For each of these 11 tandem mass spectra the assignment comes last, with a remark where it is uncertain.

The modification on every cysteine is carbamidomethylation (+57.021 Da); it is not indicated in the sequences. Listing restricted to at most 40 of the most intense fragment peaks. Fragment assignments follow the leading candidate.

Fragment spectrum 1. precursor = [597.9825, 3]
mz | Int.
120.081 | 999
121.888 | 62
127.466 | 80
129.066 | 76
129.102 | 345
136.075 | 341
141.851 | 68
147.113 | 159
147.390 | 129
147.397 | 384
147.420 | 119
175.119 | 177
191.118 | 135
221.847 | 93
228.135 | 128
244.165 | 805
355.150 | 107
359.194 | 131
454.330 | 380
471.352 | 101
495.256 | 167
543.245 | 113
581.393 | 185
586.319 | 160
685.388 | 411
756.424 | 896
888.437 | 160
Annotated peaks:
147.113 → y1
244.165 → y2
586.319 → y5
685.388 → y6
756.424 → y7
359.194 → b3
888.437 → b8
129.102 → y1-H2O
543.245 → b5-NH3
228.135 → internal-NL
120.081 → immonium F
Putative IDs:
  KTESNLNTFAVNLDPK with an M+1 precursor, 90%

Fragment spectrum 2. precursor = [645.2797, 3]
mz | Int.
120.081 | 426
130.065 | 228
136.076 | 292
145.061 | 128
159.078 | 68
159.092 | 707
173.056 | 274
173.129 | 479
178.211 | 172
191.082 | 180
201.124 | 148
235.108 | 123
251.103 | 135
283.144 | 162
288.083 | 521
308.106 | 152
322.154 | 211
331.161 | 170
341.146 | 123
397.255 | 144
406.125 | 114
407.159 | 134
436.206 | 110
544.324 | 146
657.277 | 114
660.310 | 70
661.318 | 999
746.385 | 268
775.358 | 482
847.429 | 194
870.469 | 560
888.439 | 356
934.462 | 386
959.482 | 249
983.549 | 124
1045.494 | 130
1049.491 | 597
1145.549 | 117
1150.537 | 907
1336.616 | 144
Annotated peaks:
397.255 → y3
544.324 → y4
746.385 → y6
847.429 → y7
934.462 → y8
1049.491 → y9
1150.537 → y10
1336.616 → y11
173.056 → b2
288.083 → b3
145.061 → a2
120.081 → immonium F
136.076 → immonium Y
159.092 → immonium W
Putative IDs:
  N[Deamidated]GDFYWTDSTSDFHLK, 90%

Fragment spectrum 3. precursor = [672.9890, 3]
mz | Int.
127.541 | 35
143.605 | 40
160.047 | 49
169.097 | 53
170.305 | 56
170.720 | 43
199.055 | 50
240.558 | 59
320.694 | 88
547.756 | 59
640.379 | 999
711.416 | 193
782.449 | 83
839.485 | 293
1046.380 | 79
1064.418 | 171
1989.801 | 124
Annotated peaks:
640.379 → y6
320.694 → y6 2+
711.416 → y7
782.449 → y8
839.485 → y9
1064.418 → b11
1046.380 → b11-H2O
169.097 → internal-AP
Putative IDs:
  ATGSESESDEALGAAPAPVTR with an M+1 precursor, 90%

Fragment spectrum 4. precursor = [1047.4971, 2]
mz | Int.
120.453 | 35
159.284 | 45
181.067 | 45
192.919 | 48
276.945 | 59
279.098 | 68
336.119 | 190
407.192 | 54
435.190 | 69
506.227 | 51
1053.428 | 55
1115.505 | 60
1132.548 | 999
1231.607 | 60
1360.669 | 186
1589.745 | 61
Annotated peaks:
1132.548 → y11
1231.607 → y12
1360.669 → y13
279.098 → b2
336.119 → b3
435.190 → b4
506.227 → b5
1115.505 → y11-NH3
407.192 → a4
Putative IDs:
  DYGVADIEVPETSASNEVAK, 90%

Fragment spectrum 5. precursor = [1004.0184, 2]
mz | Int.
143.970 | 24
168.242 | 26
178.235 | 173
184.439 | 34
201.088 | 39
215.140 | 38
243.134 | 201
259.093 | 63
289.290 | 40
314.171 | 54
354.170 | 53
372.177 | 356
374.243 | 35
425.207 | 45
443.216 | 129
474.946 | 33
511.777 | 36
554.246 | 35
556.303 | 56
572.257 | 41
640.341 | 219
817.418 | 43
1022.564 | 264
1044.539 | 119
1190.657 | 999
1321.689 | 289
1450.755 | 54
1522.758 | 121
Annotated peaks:
374.243 → y3
640.341 → y5
1022.564 → y9
511.777 → y9 2+
1190.657 → y11
1321.689 → y12
1450.755 → y13
243.134 → b2
372.177 → b3
556.303 → b5
354.170 → b3-H2O
215.140 → a2
201.088 → internal-AE
259.093 → internal-EE
314.171 → internal-ELA
443.216 → internal-EELA
Putative IDs:
  IEELAEMPAPTAIHENIK with an M+1 precursor, 90%

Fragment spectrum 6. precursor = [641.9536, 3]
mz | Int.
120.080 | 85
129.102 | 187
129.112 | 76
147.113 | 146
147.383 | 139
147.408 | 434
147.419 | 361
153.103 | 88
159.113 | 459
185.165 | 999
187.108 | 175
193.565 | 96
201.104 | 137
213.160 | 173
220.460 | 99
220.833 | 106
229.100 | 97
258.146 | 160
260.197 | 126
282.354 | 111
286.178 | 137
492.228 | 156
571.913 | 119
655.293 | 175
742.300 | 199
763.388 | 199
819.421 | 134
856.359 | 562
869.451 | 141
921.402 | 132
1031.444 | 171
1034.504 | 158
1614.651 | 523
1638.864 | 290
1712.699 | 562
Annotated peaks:
147.113 → y1
492.228 → y4
655.293 → y5
1031.444 → y9
742.300 → y13 2+
1614.651 → y14
856.359 → y15 2+
213.160 → b2
129.102 → y1-H2O
258.146 → y2-H2O
185.165 → a2
201.104 → internal-PM-CO
229.100 → internal-PM
Putative IDs:
  LVPMN[Deamidated]AHEASSMYSEEK, 80%

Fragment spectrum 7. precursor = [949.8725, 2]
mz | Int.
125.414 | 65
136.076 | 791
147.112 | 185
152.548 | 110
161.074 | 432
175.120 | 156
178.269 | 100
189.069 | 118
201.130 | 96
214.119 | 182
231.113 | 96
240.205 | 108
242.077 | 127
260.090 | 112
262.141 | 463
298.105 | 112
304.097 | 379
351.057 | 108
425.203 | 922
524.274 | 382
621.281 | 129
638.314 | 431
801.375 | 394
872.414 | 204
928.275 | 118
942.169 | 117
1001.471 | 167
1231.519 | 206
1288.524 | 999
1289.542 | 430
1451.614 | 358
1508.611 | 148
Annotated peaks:
147.112 → y1
262.141 → y2
425.203 → y3
524.274 → y4
638.314 → y5
801.375 → y6
872.414 → y7
1001.471 → y8
1231.519 → y10
1288.524 → y11
1451.614 → y12
1508.611 → y13
189.069 → b2
304.097 → b3
621.281 → y5-NH3
161.074 → a2
214.119 → internal-NV
242.077 → internal-DSG-H2O
260.090 → internal-DSG
136.076 → immonium Y
Putative IDs:
  GMDSGYGDDEAYNVYDK, 99%

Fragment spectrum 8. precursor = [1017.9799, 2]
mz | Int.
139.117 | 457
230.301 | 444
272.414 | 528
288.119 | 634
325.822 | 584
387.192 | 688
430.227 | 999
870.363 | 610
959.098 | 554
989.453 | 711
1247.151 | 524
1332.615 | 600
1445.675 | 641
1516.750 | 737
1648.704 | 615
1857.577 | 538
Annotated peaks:
430.227 → y4
989.453 → y9
1332.615 → y12
1445.675 → y13
1516.750 → y14
288.119 → b3
387.192 → b4
Putative IDs:
  ESAVMALEDVSFSTHPGEK with an M+1 precursor, 90%

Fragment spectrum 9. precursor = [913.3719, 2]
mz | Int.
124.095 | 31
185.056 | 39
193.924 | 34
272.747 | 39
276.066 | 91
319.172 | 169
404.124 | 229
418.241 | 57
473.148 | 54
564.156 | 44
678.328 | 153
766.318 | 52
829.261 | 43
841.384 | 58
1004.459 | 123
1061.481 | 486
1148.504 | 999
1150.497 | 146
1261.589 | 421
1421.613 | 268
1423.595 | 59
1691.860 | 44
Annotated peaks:
319.172 → y3
418.241 → y4
678.328 → y6
841.384 → y7
1004.459 → y8
1061.481 → y9
1148.504 → y10
1261.589 → y11
1421.613 → y12
276.066 → b2
404.124 → b3
564.156 → b4
Putative IDs:
  CDQCLSGYYMEVSGR with an M+1 precursor, 99%

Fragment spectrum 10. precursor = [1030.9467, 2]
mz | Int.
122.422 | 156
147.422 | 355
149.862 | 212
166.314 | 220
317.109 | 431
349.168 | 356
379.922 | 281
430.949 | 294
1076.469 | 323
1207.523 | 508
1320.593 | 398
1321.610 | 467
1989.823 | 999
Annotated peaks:
349.168 → y3
1076.469 → y9
1207.523 → y10
1320.593 → y11
317.109 → b3
Putative IDs:
  SNDM[Oxidation]YIIMNNQEEISDK with an M+1 precursor, 75%
  SN[Deamidated]DM[Oxidation]YIIMNNQEEISDK, 15%
The 1 Da shift has two readings: isotope or deamidation.

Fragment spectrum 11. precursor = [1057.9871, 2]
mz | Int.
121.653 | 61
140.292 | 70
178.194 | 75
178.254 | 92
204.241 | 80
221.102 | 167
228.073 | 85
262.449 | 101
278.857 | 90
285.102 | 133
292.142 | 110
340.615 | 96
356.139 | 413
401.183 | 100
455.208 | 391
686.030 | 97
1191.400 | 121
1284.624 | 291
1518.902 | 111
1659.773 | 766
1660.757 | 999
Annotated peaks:
1284.624 → y11
1659.773 → y14
285.102 → b2
356.139 → b3
455.208 → b4
221.102 → b2-CH4SO
292.142 → b3-CH4SO
Putative IDs:
  M[Oxidation]HAVPYDSHDVLSDENLR with an M+1 precursor, 60%

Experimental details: Species listed for the study: Spodoptera frugiperda and Trichoplusia ni. Protease: trypsin. Note that fragments of known charge are reported as if singly charged.